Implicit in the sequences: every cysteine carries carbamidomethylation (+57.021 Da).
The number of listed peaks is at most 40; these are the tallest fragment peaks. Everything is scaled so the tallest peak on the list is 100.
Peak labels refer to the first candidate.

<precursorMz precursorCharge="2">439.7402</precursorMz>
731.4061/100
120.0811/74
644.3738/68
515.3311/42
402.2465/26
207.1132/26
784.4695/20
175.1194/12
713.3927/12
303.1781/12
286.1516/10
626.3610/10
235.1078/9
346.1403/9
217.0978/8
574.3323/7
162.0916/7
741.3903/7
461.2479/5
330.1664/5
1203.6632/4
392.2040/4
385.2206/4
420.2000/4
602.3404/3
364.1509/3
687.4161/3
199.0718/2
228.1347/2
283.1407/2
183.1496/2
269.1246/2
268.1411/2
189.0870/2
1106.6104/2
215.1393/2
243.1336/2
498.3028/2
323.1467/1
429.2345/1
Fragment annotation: 175.12 -> y1+, 303.18 -> y2+, 402.25 -> y3+, 515.33 -> y4+, 644.37 -> y5+, 731.41 -> y6+, 235.11 -> b2+, 364.15 -> b3+, 286.15 -> y2-NH3+, 385.22 -> y3-NH3+, 498.30 -> y4-NH3+, 626.36 -> y5-H2O+, 713.39 -> y6-H2O+, 217.10 -> b2-H2O+, 346.14 -> b3-H2O+, 207.11 -> a2+, 215.14 -> int(EL-CO), 228.13 -> int(VQ), 243.13 -> int(EL), 330.17 -> int(SEL), 429.23 -> int(SELV), 120.08 -> imm F
What it could be:
1. FSELVQR - near certain, 99%
Chemical formula: C39H63N11O12
Monoisotopic mass: 877.4658 Da
Mass error: +0.1 ppm
Backbone bonds with an ion: 6 of 6
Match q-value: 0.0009
Protein: Retinal dehydrogenase 1-like (LOC113500921, A0A7E5WB64)
Taxon: Trichoplusia ni
Precursor neutral mass: 877.466 Da
Stretches of unproven order: none

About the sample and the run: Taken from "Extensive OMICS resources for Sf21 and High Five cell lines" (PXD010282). Organisms in this study: Spodoptera frugiperda and Trichoplusia ni. Enzyme: trypsin. Charge deconvolution was applied to those fragments whose charge was readable.